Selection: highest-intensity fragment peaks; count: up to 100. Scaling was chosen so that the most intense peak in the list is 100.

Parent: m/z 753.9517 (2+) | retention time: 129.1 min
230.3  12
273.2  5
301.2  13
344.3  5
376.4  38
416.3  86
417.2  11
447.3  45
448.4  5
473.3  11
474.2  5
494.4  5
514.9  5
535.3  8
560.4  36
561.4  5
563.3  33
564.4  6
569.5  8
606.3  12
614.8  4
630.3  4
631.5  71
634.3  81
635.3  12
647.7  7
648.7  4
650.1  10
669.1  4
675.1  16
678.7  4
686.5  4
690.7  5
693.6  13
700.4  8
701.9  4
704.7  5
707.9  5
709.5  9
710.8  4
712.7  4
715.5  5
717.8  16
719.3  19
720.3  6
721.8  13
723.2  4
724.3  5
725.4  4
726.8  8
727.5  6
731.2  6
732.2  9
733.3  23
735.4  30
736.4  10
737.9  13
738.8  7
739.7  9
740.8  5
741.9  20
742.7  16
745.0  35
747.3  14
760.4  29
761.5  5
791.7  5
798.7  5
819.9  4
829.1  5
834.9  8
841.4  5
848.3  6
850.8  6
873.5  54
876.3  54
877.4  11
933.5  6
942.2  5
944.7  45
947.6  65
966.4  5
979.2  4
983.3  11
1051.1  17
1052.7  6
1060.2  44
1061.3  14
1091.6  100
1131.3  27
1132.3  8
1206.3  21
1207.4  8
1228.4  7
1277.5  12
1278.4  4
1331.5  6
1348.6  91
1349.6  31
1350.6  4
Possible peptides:
* [TMT6plex]-ADFAIEALAK[TMT6plex]	leaning, 75%
* [TMT6plex]-ADFALEALAK[TMT6plex]	doubtful, 20%
Leucine and isoleucine cannot be told apart here.
Explained peaks, taking the likeliest candidate: 376.4 (y1); 447.3 (y2); 560.4 (y3); 631.5 (y4); 760.4 (y5); 873.5 (y6); 944.7 (y7); 1091.6 (y8); 301.2 (b1); 416.3 (b2); 563.3 (b3); 634.3 (b4); 747.3 (b5); 876.3 (b6); 947.6 (b7); 273.2 (a1); 535.3 (a3); 606.3 (a4); 745.0 (p-18^2+); 417.2 (b2 13C); 448.4 (y2 13C); 561.4 (y3 13C); 564.4 (b3 13C); 635.3 (b4 13C); 761.5 (y5 13C); 877.4 (b6 13C)

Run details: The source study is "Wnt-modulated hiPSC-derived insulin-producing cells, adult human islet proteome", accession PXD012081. Sample from Homo sapiens. Sample conditions: run type: fraction series; material: hiPSC-derived pancreatic endocrine cells and adult pancreatic islets (mixed in TMT pool); extract: basic pH reversed-phase peptide fraction. Enzyme used for proteolysis: trypsin. Mass spectrometer Orbitrap Fusion, fragmentation CID. Fragment m/z values are accurate only to about 0.5.